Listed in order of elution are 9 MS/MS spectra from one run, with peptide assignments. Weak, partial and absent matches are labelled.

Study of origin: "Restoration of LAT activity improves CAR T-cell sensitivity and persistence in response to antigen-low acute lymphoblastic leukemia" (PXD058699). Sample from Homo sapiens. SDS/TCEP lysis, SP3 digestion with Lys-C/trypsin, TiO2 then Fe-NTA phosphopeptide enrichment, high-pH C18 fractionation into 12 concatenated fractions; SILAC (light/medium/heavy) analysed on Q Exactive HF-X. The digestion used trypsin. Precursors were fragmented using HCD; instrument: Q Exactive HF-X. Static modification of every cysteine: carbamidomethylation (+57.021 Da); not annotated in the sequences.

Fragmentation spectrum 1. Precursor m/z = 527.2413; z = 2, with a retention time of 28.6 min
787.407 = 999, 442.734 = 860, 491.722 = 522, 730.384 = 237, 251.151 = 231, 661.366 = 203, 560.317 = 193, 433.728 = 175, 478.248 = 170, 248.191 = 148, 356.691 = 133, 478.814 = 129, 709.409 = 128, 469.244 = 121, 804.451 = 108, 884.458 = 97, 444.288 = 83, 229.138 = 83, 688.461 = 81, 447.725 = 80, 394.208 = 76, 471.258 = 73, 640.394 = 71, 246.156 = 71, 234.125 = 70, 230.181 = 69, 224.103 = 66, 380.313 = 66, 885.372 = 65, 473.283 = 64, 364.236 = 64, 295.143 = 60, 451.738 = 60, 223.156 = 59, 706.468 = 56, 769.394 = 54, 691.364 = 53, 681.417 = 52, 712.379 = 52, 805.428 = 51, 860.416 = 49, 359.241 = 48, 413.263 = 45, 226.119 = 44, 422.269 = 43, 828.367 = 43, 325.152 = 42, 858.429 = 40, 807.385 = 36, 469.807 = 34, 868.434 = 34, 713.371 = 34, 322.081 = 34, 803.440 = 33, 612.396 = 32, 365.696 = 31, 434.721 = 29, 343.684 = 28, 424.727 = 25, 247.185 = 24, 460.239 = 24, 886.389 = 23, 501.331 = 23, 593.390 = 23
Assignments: {"y2 +AR": 246.156, "y3 +L": 359.241, "y4 +N": 473.283, "y5 +S": 560.317, "y6 +T": 661.366, "y7 +S[+79.9663]": 828.367, "y9++ +PG": 491.722, "b3 +APG": 226.119, "y7-H3PO4": 730.384, "y7-H3PO4++": 365.696, "y8-H3PO4": 787.407, "y8-H3PO4++": 394.208, "y9-H3PO4": 884.458, "y9-H3PO4++": 442.734, "b4-H3PO4": 295.143, "parent-H3PO4++": 478.248, "int PGS[+79.9663]": 322.081}
First choice: APGS[+79.9663]TSNLAR (secure)
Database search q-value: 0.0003

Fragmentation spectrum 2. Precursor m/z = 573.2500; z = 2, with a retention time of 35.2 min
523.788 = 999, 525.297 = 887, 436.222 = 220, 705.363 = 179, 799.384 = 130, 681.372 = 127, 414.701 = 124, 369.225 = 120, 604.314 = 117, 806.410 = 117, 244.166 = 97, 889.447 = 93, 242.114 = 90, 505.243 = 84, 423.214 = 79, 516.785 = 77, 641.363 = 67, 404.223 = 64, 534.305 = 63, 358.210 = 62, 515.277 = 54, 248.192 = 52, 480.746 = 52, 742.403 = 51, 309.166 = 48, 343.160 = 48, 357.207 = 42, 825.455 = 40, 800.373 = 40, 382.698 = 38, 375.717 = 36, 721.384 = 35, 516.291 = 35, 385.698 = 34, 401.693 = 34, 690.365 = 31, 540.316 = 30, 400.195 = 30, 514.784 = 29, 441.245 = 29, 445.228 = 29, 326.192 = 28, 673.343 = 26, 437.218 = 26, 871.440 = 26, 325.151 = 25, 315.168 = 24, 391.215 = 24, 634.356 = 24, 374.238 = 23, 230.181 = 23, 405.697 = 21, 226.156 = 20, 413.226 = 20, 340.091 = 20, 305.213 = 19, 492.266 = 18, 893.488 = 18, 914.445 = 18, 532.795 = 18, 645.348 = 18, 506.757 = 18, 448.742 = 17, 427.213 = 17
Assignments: {"y2 +PK": 244.166, "y3 +N": 358.210, "y4 +M[+15.9949]": 505.243, "y5 +V": 604.314, "y6 +T": 705.363, "y7 +T": 806.410, "b3 +SAT[+79.9663]": 340.091, "y2-H2O": 226.156, "y4-CH4SO": 441.245, "y5-CH4SO": 540.316, "y6-CH4SO": 641.363, "y8-H3PO4": 889.447, "y8-H3PO4++": 445.228, "y9-H3PO4++": 480.746, "b3-H3PO4": 242.114, "b4-H3PO4": 343.160}
First choice: SAT[+79.9663]TTVM[+15.9949]NPK (probable) or S[+79.9663]ATTTVM[+15.9949]NPK (outside chance)
The peaks do not settle the modification site.

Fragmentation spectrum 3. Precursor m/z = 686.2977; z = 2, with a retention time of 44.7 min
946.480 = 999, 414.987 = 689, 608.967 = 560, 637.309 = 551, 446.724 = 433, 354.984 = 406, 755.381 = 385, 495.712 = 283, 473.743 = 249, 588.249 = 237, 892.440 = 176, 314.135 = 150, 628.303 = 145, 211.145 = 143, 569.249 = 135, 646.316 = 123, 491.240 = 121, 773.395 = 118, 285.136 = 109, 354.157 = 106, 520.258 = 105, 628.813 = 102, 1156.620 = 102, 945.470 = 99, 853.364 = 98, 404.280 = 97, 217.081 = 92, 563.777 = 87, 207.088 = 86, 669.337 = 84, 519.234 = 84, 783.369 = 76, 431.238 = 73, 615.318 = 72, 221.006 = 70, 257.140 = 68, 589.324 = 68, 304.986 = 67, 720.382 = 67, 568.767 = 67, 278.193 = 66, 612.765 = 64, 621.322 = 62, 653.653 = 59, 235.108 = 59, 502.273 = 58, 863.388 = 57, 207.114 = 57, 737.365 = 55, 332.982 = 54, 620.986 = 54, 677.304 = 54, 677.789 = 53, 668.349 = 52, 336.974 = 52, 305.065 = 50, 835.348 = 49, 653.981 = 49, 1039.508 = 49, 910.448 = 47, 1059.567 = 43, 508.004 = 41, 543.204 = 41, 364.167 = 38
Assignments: {"y3 +QQR": 431.238, "y4 +A": 502.273, "y7 +S[+79.9663]PS": 853.364, "y8++ +H": 495.712, "y9++ +F": 569.249, "y10++ +S": 612.765, "b2 +FS": 235.108, "b4 +FH": 519.234, "y6-H2O": 668.349, "y6-NH3": 669.337, "y7-H3PO4": 755.381, "y7-H2O": 835.348, "y8-H3PO4": 892.440, "y8-H3PO4++": 446.724, "y9-H3PO4": 1039.508, "y9-H3PO4++": 520.258, "y10-H3PO4++": 563.777, "b3-H2O": 364.167, "b5-H3PO4": 588.249, "a2": 207.114, "a4": 491.240, "parent-H3PO4++": 637.309, "parent-NH3++": 677.789}
First choice: FSFHS[+79.9663]PSAQQR (probable) or FSFHSPS[+79.9663]AQQR (outside chance)
The peaks do not settle the modification site.

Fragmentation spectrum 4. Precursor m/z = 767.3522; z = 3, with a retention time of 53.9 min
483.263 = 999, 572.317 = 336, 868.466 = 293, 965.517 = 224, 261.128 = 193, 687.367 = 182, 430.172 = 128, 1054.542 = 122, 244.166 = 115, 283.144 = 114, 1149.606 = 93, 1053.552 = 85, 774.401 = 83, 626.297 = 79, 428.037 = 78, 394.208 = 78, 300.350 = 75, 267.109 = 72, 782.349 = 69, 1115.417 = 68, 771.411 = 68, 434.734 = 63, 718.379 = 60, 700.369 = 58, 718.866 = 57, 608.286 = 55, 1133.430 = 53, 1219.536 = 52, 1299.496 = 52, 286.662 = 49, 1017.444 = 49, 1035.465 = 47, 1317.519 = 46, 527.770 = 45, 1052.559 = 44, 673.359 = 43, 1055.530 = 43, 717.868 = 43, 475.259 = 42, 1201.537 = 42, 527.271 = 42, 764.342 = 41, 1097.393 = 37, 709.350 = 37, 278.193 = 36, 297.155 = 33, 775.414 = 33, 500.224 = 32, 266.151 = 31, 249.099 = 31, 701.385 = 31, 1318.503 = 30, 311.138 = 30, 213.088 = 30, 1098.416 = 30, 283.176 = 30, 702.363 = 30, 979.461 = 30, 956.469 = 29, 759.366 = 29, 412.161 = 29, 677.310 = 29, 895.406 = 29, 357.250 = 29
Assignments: {"y5": 475.259, "y6 +P": 572.317, "y6++": 286.662, "y7 +Q": 700.369, "y8 +A": 771.411, "y9 +P": 868.466, "y9++": 434.734, "y10 +P": 965.517, "y10++": 483.263, "y11 +S": 1052.559, "y12 +P": 1149.606, "b2 +EH": 267.109, "b3 +Y": 430.172, "b5 +PV": 626.297, "b2-H2O": 249.099, "b3-H2O": 412.161, "b5-H2O": 608.286, "b7-H3PO4": 782.349, "b10-H2O": 1133.430, "b12-H2O": 1317.519, "int PPA": 266.151, "int PAQ": 297.155, "int PPAQ": 394.208}
First choice: EHYPVSS[+79.9663]PSSPSPPAQPGGVSR (uncertain) or EHYPVS[+79.9663]SPSSPSPPAQPGGVSR (outside chance) or EHYPVSSPSS[+79.9663]PSPPAQPGGVSR (outside chance) or EHYPVSSPS[+79.9663]SPSPPAQPGGVSR (outside chance)
The peaks do not settle the modification site.

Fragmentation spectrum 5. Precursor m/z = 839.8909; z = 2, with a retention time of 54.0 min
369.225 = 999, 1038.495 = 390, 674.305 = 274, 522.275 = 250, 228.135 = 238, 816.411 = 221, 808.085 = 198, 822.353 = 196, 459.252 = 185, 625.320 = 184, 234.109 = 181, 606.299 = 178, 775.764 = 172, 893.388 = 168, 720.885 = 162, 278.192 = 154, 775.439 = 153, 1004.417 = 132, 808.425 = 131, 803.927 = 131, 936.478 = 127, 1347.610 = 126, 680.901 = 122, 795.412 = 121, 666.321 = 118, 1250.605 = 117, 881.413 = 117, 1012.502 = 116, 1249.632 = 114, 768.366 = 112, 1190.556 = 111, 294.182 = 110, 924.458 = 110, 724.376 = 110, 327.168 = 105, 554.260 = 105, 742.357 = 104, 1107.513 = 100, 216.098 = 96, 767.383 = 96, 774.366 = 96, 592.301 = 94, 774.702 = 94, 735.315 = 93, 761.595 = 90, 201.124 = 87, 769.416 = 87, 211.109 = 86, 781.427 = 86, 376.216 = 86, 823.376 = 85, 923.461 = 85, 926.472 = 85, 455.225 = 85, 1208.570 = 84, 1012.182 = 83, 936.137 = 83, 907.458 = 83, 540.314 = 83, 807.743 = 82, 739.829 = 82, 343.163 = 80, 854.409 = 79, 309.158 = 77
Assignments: {"y3 +PPR": 369.225, "y6 +GQT[+79.9663]": 735.315, "y7 +S": 822.353, "y8 +A": 893.388, "y12": 1347.610, "y12++": 674.305, "y13++ +M": 739.829, "b2 +LS": 201.124, "y7-H3PO4": 724.376, "y8-H3PO4": 795.412, "y9-H3PO4": 923.461, "y9-NH3": 1004.417, "y12-H3PO4": 1249.632, "y12-H3PO4++": 625.320, "b7-H2O": 768.366, "int ASG": 216.098, "int PTQ-H2O": 309.158, "int PTQ": 327.168, "int PTQQ": 455.225}
First choice: LSMPTQQASGQT[+79.9663]PPR (probable)
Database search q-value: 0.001

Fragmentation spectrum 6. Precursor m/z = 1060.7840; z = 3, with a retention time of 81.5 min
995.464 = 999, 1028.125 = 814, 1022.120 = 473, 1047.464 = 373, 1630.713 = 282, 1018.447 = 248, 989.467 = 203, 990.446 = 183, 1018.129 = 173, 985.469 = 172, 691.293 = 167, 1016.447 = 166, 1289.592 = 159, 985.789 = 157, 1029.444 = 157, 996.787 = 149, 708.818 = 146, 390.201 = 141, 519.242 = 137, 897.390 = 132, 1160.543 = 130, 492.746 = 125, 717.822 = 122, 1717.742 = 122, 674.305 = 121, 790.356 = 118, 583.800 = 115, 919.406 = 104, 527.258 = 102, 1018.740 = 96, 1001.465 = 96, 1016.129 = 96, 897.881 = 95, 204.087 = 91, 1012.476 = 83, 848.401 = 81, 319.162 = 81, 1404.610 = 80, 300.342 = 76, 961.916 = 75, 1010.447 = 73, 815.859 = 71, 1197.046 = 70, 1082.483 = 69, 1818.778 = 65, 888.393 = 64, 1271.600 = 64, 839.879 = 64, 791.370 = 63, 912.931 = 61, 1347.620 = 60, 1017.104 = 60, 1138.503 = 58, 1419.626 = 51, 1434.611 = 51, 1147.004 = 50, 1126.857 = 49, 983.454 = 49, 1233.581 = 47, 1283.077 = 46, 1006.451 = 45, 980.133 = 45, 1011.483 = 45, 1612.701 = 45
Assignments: {"y3 +GDK": 319.162, "y4 +A": 390.201, "y5 +E": 519.242, "y7 +GD": 691.293, "y8 +V": 790.356, "y9 +E": 919.406, "y10 +A": 990.446, "y11 +G": 1047.464, "y12 +L": 1160.543, "y13 +E": 1289.592, "y14 +D": 1404.610, "y16 +PE": 1630.713, "y16++": 815.859, "b9": 1082.483, "y11-H2O": 1029.444, "y16-H2O": 1612.701, "y26-NH3++": 1419.626, "b9-H3PO4++": 492.746, "b15-H3PO4++": 839.879, "b16-H3PO4++": 897.390, "b17-H3PO4++": 961.916, "b18-H3PO4++": 1018.447, "b21-H3PO4++": 1147.004, "parent-H3PO4+++": 1028.125}
First choice: S[+79.9663]SASELRRDSLTS[+79.9663]PEDELGAEVGDEAGDK (outside chance) or SS[+79.9663]ASELRRDSLTS[+79.9663]PEDELGAEVGDEAGDK (outside chance) or S[+79.9663]SASELRRDS[+79.9663]LTSPEDELGAEVGDEAGDK (outside chance) or SSAS[+79.9663]ELRRDSLTS[+79.9663]PEDELGAEVGDEAGDK (outside chance)
The peaks do not settle the modification site.

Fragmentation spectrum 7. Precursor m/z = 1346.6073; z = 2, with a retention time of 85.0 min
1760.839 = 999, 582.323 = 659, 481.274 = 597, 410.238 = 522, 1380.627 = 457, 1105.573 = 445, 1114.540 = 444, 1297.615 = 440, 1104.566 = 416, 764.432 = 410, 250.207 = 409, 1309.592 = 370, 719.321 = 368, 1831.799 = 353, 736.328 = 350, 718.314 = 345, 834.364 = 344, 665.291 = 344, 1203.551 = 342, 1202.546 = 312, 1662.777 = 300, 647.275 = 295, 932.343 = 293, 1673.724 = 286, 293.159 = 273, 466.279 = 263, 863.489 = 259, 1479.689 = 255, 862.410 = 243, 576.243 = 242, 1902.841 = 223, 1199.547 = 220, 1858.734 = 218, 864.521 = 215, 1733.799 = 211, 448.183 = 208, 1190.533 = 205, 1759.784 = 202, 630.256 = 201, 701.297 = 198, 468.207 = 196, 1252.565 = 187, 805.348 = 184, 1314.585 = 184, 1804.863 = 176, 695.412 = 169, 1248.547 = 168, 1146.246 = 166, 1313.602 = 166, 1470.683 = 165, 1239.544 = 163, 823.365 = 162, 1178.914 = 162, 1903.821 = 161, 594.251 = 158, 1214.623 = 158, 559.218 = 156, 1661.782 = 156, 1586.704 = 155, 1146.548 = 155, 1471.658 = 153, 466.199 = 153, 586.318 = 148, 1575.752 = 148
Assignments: {"y4": 466.279, "y11": 1252.565, "y12 +G": 1309.592, "y13 +A": 1380.627, "y14 +V": 1479.689, "y22++": 1114.540, "b9": 932.343, "y15-NH3": 1575.752, "b9-H3PO4": 834.364, "parent-H3PO4++": 1297.615, "int PPSAD": 468.207}
First choice: APES[+79.9663]PPSADPALVAGPAEEAECPPPR (probable)
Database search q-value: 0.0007

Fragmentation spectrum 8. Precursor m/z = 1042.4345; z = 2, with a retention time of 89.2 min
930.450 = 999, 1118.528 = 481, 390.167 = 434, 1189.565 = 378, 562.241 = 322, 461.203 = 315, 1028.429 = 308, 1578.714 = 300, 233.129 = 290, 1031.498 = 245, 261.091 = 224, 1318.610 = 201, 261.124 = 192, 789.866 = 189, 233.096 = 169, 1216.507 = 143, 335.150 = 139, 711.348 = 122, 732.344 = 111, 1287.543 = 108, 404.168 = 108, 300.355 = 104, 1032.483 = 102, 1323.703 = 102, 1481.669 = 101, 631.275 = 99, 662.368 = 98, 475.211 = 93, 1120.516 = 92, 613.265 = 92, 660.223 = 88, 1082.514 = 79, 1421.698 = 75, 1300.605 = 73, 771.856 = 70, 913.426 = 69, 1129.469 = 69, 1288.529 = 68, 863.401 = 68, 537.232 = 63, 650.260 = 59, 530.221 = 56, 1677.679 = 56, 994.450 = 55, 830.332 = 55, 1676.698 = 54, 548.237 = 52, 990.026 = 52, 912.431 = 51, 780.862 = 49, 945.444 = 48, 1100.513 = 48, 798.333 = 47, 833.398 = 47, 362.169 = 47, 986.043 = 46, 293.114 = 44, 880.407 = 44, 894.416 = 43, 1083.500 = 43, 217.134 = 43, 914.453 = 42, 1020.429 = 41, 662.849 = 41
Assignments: {"y2 +CR": 335.150, "y5 +SAS[+79.9663]": 660.223, "y7 +GI": 830.332, "y9 +PT": 1028.429, "y10 +T": 1129.469, "y11 +S": 1216.507, "y12 +A": 1287.543, "y15 +PYE": 1676.698, "b2 +EM": 261.091, "y3-H3PO4": 404.168, "y4-H3PO4": 475.211, "y5-H3PO4": 562.241, "y7-H3PO4": 732.344, "y8-H3PO4": 833.398, "y9-H3PO4": 930.450, "y10-H3PO4": 1031.498, "y11-H3PO4": 1118.528, "y12-H3PO4": 1189.565, "y13-H3PO4": 1318.610, "y14-H3PO4": 1481.669, "y15-H3PO4": 1578.714, "y15-H3PO4++": 789.866, "y16-H3PO4++": 863.401, "b5-H2O": 650.260, "a2": 233.096, "int PY-CO": 233.129, "int PY": 261.124, "int YE": 293.114, "int PYE": 390.167, "int PYEA": 461.203, "int FPYE": 537.232, "int PYEAS": 548.237}
First choice: EMFPYEASTPTGISAS[+79.9663]CR (secure)
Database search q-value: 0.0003

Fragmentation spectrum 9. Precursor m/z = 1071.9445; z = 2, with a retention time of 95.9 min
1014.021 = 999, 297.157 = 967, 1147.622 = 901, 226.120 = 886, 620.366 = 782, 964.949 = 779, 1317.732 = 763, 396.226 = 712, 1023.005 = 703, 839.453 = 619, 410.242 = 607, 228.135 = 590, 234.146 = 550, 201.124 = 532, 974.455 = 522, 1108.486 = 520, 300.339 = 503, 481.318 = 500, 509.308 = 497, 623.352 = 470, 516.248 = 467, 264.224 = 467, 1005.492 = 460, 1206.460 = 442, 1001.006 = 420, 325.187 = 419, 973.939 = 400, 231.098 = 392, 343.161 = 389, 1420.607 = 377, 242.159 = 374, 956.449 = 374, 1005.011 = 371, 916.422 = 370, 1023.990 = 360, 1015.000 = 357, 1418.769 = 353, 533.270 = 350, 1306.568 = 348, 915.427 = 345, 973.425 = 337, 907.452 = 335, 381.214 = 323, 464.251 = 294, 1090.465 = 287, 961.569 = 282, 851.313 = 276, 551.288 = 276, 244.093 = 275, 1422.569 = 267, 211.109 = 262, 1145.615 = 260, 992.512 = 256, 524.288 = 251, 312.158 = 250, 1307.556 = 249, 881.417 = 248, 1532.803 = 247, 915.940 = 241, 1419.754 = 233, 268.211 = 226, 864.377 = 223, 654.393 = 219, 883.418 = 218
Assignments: {"y2 +SK": 234.146, "y3 +F": 381.214, "y7": 851.313, "y10 +PEE": 1206.460, "b3 +VPQ": 325.187, "b4 +A": 396.226, "b5 +L": 509.308, "b6 +N": 623.352, "y4-H3PO4": 464.251, "y5-H3PO4": 551.288, "y10-H3PO4": 1108.486, "y17-H3PO4++": 973.425, "a5": 481.318, "int PQA": 297.157, "int PQAL": 410.242, "int PQALN": 524.288}
First choice: VPQALNFS[+79.9663]PEESDST[+79.9663]FSK (uncertain) or VPQALNFS[+79.9663]PEESDS[+79.9663]TFSK (outside chance) or VPQALNFS[+79.9663]PEES[+79.9663]DSTFSK (outside chance)
The peaks do not settle the modification site.